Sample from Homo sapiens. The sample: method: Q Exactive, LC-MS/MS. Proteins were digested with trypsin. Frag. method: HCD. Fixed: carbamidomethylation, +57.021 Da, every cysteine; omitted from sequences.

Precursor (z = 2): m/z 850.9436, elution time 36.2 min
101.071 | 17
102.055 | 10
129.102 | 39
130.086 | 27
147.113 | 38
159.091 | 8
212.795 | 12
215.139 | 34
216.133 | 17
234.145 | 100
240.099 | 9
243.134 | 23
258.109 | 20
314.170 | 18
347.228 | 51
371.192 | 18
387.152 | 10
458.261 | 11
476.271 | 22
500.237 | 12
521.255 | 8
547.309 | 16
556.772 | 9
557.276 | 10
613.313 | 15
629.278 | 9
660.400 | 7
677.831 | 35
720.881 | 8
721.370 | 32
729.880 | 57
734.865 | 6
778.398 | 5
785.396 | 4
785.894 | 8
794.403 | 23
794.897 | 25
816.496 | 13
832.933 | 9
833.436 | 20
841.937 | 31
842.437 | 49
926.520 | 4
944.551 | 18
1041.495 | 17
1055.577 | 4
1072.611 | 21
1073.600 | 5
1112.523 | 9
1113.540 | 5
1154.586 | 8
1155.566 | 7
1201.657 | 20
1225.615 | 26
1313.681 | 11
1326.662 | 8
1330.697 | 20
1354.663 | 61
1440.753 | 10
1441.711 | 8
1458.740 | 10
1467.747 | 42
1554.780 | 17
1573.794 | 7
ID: LEQEEQQRLAELSK
Match probability: 99%
Other possibilities: -
Modified residues: none | Chemical formula: C71H121N21O27 | Calculated mass: 1699.8741 Da | Precursor error: -0.8 ppm | Backbone bonds with an ion: 13 of 13 | Source protein: Mitochondrial import inner membrane translocase subunit TIM50 (TIMM50, Q3ZCQ8) | Protein positions: 318-331 | Taxon: Homo sapiens | Observed mass: 1699.873 Da
What each peak is: 147.113 = y(1) +K | 234.145 = y(2) +S | 347.228 = y(3) +L | 476.271 = y(4) +E | 547.309 = y(5) +A | 660.400 = y(6) +L | 816.496 = y(7) +R | 944.551 = y(8) +Q | 1072.611 = y(9) +Q | 1201.657 = y(10) +E | 1330.697 = y(11) +E | 1458.740 = y(12) +Q | 729.880 = y(12)++ | 794.403 = y(13)++ +E | 243.134 = b(2) +LE | 371.192 = b(3) +Q | 500.237 = b(4) +E | 629.278 = b(5) +E | 1041.495 = b(8) +QQR | 521.255 = b(8)++ | 1154.586 = b(9) +L | 1225.615 = b(10) +A | 613.313 = b(10)++ | 1354.663 = b(11) +E | 677.831 = b(11)++ | 1467.747 = b(12) +L | 1554.780 = b(13) +S | 129.102 = y(1)-H2O | 130.086 = y(1)-NH3 | 216.133 = y(2)-H2O | 458.261 = y(4)-H2O | 1055.577 = y(9)-NH3 | 1313.681 = y(11)-NH3 | 1440.753 = y(12)-H2O | 720.881 = y(12)-H2O++ | 721.370 = y(12)-NH3++ | 785.396 = y(13)-H2O++ | 785.894 = y(13)-NH3++ | 215.139 = a(2) | 1326.662 = a(11) | 841.937 = parent-H2O++ | 842.437 = parent-NH3++ | 240.099 = internal EQ-H2O | 258.109 = internal EQ | 314.170 = internal LAE | 387.152 = internal EQE | 101.071 = imm Q | 102.055 = imm E